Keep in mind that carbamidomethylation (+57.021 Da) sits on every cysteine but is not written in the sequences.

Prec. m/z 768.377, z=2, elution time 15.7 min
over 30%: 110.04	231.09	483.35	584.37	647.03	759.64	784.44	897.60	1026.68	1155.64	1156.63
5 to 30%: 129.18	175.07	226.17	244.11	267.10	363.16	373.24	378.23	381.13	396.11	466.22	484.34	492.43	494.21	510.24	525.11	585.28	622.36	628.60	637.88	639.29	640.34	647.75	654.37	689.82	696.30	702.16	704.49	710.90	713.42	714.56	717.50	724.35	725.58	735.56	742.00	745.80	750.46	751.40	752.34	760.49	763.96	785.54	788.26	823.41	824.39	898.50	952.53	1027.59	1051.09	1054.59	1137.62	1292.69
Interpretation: DKHEELAETPGPGR (prob. 99%)
Bonds covered: 10 of 13 | From protein: Corepressor complex CRC230 (CRC230, S8EVD3) | Residues: 1546-1559 | Protein's organism: Toxoplasma gondii | Observed mass: 1534.739 Da | Order not shown by the fragments: P10-G13
Interpreted peaks: y1 175.07, y5 483.35, y6 584.37, y7 713.42, y8 784.44, y9 897.60, y10 1026.68, y11 1155.64, y12 1292.69, y12²⁺ 647.03, y13²⁺ 710.90, b2 244.11, b3 381.13, b4 510.24, b5 639.29, b6 752.34, b7 823.41, b8 952.53, y5-NH3 466.22, y7-NH3 696.30, y11-H2O 1137.62, y12-H2O²⁺ 637.88, b2-H2O 226.17, b3-H2O 363.16, b4-H2O 492.43, b5-NH3 622.36, a6 724.35, precursor-H2O²⁺ 759.64, immonium H 110.04, y5 iso1 484.34, y6 iso1 585.28, y7 iso1 714.56, y8 iso1 785.54, y9 iso1 898.50, y10 iso1 1027.59, y11 iso1 1156.63

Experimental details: The sample was taken from Toxoplasma gondii. Protease for the digest: trypsin. What were the spectra measured on? Orbitrap Eclipse. MS2 resolution: low (0.5 m/z tolerance).